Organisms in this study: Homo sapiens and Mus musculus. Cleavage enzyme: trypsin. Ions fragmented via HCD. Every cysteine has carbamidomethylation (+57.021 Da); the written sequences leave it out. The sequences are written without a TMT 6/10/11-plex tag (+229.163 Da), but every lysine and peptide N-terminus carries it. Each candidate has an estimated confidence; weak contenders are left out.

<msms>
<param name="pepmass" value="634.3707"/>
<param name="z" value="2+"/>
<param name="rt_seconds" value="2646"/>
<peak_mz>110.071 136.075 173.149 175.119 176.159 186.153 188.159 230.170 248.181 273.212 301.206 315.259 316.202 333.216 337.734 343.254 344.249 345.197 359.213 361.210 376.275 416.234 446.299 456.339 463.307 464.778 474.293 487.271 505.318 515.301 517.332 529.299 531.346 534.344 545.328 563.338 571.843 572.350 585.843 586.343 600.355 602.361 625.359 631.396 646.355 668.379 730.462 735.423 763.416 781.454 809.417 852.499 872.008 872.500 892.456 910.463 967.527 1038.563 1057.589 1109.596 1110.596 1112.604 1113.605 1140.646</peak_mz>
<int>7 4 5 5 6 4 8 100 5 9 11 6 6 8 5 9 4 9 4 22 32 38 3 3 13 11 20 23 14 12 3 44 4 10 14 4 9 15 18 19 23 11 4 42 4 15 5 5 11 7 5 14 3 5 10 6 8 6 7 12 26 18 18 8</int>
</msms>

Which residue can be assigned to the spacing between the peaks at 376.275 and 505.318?
The two peaks differ by 129.043; this matches glutamate (E), residue mass 129.043.

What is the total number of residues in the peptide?
7 residues.

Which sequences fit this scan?
ADALYEK - 99%

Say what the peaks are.
230.17: intact tag, 416.23: b2, 376.28: y1, 600.36: b4, 487.27: b3, 668.38: y3, 505.32: y2, 852.50: y5, 301.21: b1, 763.42: b5, 892.46: b6, 273.21: a1, 967.53: y6, 781.45: y4, 735.42: a5, 625.36: p-H2O^2, 136.08: imm Y

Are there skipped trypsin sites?
No missed sites.

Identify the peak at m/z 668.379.
m/z 668.379 is labelled y3, which refers to the last 3 residues (YEK), charge 1+.

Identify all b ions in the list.
b1, b2, b3, b4, b5 and b6.

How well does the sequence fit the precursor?
Theory gives m/z 634.3686; the error is then +3.4 ppm.